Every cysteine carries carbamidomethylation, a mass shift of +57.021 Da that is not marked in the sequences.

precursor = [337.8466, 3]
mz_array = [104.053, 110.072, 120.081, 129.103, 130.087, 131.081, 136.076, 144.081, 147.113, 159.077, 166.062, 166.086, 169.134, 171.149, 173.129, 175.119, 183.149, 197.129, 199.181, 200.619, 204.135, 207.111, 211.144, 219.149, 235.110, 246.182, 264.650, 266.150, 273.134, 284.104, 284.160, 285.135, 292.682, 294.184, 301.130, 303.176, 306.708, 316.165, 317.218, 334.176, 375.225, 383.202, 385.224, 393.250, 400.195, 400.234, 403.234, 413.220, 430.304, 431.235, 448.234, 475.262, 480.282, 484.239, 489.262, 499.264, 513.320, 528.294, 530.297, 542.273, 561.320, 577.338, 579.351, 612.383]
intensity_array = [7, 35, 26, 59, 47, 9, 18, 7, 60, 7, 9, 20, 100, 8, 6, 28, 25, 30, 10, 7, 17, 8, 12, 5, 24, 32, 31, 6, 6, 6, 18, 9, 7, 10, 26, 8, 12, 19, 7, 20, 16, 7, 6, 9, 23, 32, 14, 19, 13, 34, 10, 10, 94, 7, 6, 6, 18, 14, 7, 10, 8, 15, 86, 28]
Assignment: PLSADPHFK
Assignment confidence: strong
Other possibilities: nothing close
Modifications: none
Molecular formula: C47H70N12O13
Theoretical neutral mass: 1010.5185 Da
Mass error: -0.6 ppm
Matched intensity: 25%
Bonds covered: 4 of 8
Observed mass: 1010.518 Da
Order not shown by the fragments: P1-L2, S3-D5, P6-H7
Ions assigned:
| m/z | ion |
|---|---|
| 147.113 | y(1) |
| 129.103 | y(1)-H2O |
| 130.087 | y(1)-NH3 |
| 110.072 | Imm-H |
| 264.650 | y(4) 2+ |
| 120.081 | Imm-F |
| 183.149 | a(2) |
| 528.294 | y(4) |
| 211.144 | b(2) |
| 294.184 | y(2) |
| 484.239 | b(5) |

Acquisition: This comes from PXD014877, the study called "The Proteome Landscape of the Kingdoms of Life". Automated in-StageTip (PreOmics iST) lysis, reduction and alkylation at 95 °C, trypsin/LysC digestion; eukaryotic peptides fractionated into 8 high-pH reversed-phase fractions; nanoLC on uPAC micropillar columns, label-free DDA on Q Exactive HF-X. Conditions of this sample: organism: Gallus gallus; fraction: high-pH fraction 7. Peptides were produced with trypsin as the protease. Frag. method: HCD.